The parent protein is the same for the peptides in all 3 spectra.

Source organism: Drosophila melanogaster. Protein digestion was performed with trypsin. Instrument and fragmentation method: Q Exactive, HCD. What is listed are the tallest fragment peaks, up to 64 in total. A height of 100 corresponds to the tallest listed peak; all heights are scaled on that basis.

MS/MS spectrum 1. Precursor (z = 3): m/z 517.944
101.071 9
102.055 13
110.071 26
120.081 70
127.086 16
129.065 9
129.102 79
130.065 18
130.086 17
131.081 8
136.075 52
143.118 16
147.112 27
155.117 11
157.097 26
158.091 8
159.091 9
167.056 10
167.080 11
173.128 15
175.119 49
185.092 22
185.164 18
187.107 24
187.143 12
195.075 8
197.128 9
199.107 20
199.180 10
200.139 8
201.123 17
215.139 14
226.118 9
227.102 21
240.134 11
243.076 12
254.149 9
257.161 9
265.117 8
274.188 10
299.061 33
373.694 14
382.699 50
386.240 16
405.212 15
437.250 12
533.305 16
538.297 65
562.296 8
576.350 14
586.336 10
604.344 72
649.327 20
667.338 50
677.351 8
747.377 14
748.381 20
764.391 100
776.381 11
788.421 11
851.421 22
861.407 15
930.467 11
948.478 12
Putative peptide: KASVFAPSPETYVR
Confidence: firm, 99%
Fragment annotation:
175.119: y1+
274.188: y2+
437.250: y3+
538.297: y4+
667.338: y5+
764.391: y6+
382.699: y6++
851.421: y7+
948.478: y8+
200.139: b2+
386.240: b4+
533.305: b5+
604.344: b6+
788.421: b8+
158.091: y1-NH3+
257.161: y2-NH3+
649.327: y5-H2O+
373.694: y6-H2O++
930.467: y8-H2O+
586.336: b6-H2O+
576.350: a6+
157.097: int(PS-CO)
167.080: int(PS-H2O)
185.092: int(PS)
187.107: int(SV)
199.107: int(PE-CO)
227.102: int(PE)
265.117: int(TY)
405.212: int(ASVF)
102.055: imm(E)
120.081: imm(F)
136.075: imm(Y)

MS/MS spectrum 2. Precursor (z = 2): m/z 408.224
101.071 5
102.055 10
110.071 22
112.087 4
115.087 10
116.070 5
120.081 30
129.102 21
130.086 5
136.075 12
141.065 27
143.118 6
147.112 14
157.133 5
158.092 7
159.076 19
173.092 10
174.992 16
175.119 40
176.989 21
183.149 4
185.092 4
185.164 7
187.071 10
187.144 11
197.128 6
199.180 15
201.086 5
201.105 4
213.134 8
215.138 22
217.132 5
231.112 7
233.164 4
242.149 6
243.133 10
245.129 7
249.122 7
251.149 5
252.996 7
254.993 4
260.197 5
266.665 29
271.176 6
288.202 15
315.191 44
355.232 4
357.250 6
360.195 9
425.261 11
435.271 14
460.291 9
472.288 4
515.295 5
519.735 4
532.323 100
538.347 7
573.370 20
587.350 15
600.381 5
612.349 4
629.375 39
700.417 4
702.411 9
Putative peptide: ADPPFLR
Confidence: firm, 98%
Fragment annotation:
175.119: y1+
288.202: y2+
435.271: y3+
532.323: y4+
266.665: y4++
629.375: y5+
315.191: y5++
187.071: b2+
158.092: y1-NH3+
271.176: y2-NH3+
515.295: y4-NH3+
612.349: y5-NH3+
159.076: a2+
217.132: int(PF-CO)
245.129: int(PF)
112.087: imm(R-NH3)
120.081: imm(F)

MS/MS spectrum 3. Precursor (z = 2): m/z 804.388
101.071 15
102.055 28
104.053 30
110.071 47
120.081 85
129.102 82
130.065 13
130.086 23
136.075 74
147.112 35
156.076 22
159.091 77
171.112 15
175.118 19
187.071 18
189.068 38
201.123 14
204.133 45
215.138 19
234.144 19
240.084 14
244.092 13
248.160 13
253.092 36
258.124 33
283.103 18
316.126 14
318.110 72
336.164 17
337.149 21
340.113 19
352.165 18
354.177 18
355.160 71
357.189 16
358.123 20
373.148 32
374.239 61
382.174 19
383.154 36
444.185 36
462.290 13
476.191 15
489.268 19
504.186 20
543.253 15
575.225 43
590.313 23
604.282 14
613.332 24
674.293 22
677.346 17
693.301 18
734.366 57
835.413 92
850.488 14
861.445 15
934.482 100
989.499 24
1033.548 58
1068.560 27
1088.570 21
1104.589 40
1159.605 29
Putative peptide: MGEWAVVTGSTDGIGK
Confidence: firm, 99%
Fragment annotation:
147.112: y1+
204.133: y2+
374.239: y4+
489.268: y5+
590.313: y6+
677.346: y7+
734.366: y8+
835.413: y9+
934.482: y10+
1033.548: y11+
1104.589: y12+
189.068: b2+
318.110: b3+
504.186: b4+
575.225: b5+
674.293: b6+
129.102: y1-H2O+
130.086: y1-NH3+
476.191: a4+
171.112: int(AV)
187.071: int(GE)
201.123: int(VT)
258.124: int(WA)
316.126: int(EW)
357.189: int(WAV)
373.148: int(GEW)
444.185: int(GEWA)
102.055: imm(E)
104.053: imm(M)
159.091: imm(W)

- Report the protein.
  RH59310p (spidey, Q9W3N1).

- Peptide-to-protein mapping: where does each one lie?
  MGEWAVVTGSTDGIGK (51-66), ADPPFLR (153-159), KASVFAPSPETYVR (248-261).

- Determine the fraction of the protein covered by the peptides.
  37 of its 321 residues (12%).